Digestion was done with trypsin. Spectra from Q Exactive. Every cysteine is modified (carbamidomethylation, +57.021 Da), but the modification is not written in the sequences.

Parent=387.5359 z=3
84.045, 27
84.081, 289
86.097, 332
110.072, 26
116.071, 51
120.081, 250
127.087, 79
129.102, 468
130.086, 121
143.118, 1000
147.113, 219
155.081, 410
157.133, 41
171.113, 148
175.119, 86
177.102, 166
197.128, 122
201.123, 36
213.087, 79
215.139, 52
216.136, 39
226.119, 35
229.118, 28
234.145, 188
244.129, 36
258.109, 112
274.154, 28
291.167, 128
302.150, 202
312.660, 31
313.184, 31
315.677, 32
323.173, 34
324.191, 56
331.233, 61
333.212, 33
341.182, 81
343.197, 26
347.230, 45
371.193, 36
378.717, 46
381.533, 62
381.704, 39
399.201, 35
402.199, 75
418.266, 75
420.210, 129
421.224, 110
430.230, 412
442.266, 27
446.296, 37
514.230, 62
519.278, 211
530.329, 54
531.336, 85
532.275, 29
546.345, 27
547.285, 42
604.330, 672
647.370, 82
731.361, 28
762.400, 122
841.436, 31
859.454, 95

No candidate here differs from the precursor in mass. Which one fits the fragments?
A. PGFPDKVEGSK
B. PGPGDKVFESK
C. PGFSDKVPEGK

A, PGFPDKVEGSK. Matched b and y fragment ions: 16 for A, 4 for B and 7 for C.

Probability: 0.99
What each peak is:
129.102	y1-H2O
430.230	y8^2+
155.081	b2
84.081	imm. K-NH3
120.081	imm. F
147.113	y1
519.278	y5
302.150	b3
234.145	y2
420.210	y4
291.167	y3
762.400	y7
130.086	y1-NH3
421.224	y8-H2O^2+
859.454	y8
647.370	y6
341.182	internal PDK
213.087	internal PD
127.087	a2
402.199	y4-H2O
381.533	parent-H2O^3+
514.230	b5
324.191	y6^2+
216.136	y2-H2O
381.704	y7^2+
201.123	internal VE-CO
244.129	internal DK
399.201	b4
315.677	y6-NH3^2+
312.660	b6-H2O^2+
841.436	y8-H2O
532.275	y10^2+
229.118	internal VE
274.154	a3
84.045	imm. E-H2O
343.197	internal DKV